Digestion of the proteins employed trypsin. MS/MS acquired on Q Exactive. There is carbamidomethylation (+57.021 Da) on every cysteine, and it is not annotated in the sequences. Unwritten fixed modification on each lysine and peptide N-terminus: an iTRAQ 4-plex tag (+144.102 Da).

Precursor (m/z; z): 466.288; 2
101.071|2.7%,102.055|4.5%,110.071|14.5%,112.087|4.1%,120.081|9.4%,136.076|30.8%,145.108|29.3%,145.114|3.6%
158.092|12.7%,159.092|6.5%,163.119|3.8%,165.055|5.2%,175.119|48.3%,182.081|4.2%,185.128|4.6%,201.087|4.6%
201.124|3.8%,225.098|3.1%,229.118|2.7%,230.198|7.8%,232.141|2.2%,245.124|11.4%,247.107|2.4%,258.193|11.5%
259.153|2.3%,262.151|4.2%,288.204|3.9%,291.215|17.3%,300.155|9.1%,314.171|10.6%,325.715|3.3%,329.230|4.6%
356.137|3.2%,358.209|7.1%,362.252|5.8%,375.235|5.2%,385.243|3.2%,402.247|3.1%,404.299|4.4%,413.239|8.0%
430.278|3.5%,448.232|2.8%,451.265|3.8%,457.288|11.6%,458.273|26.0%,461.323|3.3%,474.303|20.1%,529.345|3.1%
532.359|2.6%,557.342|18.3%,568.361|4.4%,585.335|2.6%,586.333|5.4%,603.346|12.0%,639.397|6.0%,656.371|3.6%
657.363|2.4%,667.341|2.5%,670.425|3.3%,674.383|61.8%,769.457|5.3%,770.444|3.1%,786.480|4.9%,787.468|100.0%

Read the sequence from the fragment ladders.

The 2+ precursor at m/z 466.288 corresponds to a neutral mass of 930.561 Da.

y series, C-terminal residue first, counted from water plus a proton (19.018):
y1 175.119: +156.101 = R
y2 262.151: +87.032 = S
y3 375.235: +113.084 = L/I
y4 474.303: +99.068 = V
y5 603.346: +129.043 = E
y6 674.383: +71.037 = A
Last y -> MH+ (whole peptide): 257.19 = L/I with the terminal +144.10

b series (read from the N-terminus; start 1.007, a proton):
b1 258.193: +257.186 = L/I with the terminal +144.10
b2 329.230: +71.037 = A
b3 458.273: +129.043 = E
b4 557.342: +99.069 = V
b5 670.425: +113.083 = L/I
The gap from the last b ion to the whole peptide (MH+, less water) is 243.13, which corresponds to a gap that could be R + S

It matches LAEVLSR, which is 930.562 Da by calculation. The ladders do not distinguish L from I.

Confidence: 99%
Fragment assignments: 674.38 [y6] | 175.12 [y1] | 145.11 [whole tag] | 458.27 [b3] | 474.30 [y4] | 557.34 [b4] | 158.09 [y1-NH3] | 603.35 [y5] | 457.29 [parent-H2O++] | 258.19 [b1] | 245.12 [y2-NH3] | 300.16 [internal-AEV] | 413.24 [internal-AEVL] | 230.20 [a1] | 358.21 [y3-NH3] | 375.24 [y3] | 329.23 [b2] | 201.09 [internal-AE] | 102.06 [immonium E] | 262.15 [y2] | 112.09 [immonium R-NH3] | 201.12 [internal-LS] | 656.37 [y6-H2O] | 430.28 [a3] | 670.43 [b5] | 529.35 [a4] | 229.12 [internal-EV] | 585.34 [y5-H2O] | 657.36 [y6-NH3]